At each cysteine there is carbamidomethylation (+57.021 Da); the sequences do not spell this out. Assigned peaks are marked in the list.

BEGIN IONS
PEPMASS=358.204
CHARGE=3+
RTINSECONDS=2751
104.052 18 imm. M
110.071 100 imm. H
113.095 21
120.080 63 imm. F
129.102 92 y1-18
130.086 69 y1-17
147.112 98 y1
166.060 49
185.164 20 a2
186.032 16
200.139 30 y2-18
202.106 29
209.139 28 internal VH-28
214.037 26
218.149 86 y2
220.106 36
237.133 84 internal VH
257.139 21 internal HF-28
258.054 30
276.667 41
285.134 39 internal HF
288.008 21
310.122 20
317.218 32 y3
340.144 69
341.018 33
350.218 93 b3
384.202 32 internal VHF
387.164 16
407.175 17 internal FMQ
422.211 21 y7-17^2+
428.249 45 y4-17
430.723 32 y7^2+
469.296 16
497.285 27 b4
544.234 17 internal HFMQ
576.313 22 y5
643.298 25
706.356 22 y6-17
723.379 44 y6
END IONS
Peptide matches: {"LVHFMQVAK": "99%"}
Modified residues: none; Chemical formula: C50H81N13O11S; Share of listed intensity explained: 72%; Bond coverage: 6 of 8; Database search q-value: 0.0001; Source protein: Nebulin (Neb, A0A571BF58); Order not fixed by the main ion series: L1-V2, M5-Q6

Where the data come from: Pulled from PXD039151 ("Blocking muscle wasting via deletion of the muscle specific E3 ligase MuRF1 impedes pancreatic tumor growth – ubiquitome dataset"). The sample was obtained from Mus musculus. The study asks whether the muscle-specific E3 ubiquitin ligase MuRF1 is required for muscle wasting caused by pancreatic cancer. Wild-type and MuRF1 knockout mice received orthotopic KPC pancreatic tumor cells or saline (sham), and tibialis anterior muscles were collected over tumor progression. This dataset covers the ubiquitinome, measured on pooled muscle samples per group. Conditions of this sample: material: tibialis anterior muscle (pooled); extract: diGly (K-ε-GG) ubiquitin remnant peptide enrichment. The peptides result from digestion with trypsin. MS/MS on Orbitrap Fusion Lumos, fragmentation by HCD.